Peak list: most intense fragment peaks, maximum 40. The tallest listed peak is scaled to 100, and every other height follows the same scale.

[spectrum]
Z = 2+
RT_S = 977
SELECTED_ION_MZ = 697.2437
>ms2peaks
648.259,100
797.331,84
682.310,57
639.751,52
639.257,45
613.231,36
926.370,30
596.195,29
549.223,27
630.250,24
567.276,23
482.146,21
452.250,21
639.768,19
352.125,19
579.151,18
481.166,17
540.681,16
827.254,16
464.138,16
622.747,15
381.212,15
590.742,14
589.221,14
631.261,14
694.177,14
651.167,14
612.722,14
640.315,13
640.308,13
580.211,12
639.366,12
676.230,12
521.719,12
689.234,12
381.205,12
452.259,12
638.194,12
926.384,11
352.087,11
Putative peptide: ES(ph)GNEDDDASFK (confidence 0.99)
Molecular formula: C52H77N14O29P
Cleavages seen: 7 of 11
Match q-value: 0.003
Protein: Eukaryotic translation initiation factor 5B (EIF5B, O60841)
Protein's organism: Homo sapiens
Observed mass: 1392.473 Da
Cleavage: one end was not made by the enzyme
Stretches of unproven order: E1-S2, G3-N4, S10-K12
Marked peaks:
| m/z | ion |
|---|---|
| 381.212 | y3 |
| 452.250 | y4 |
| 567.276 | y5 |
| 682.310 | y6 |
| 797.331 | y7 |
| 926.370 | y8 |
| 549.223 | y10++ |
| 579.151 | b5-H2O |
| 694.177 | b6-H2O |
| 648.259 | precursor-H3PO4++ |

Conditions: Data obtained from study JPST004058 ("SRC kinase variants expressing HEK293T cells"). The origin of the sample is Homo sapiens. Sample conditions: strain: HEK293T; material: cell lysate; extract: TiO2 phosphopeptide enrichment. Protein cleavage by trypsin.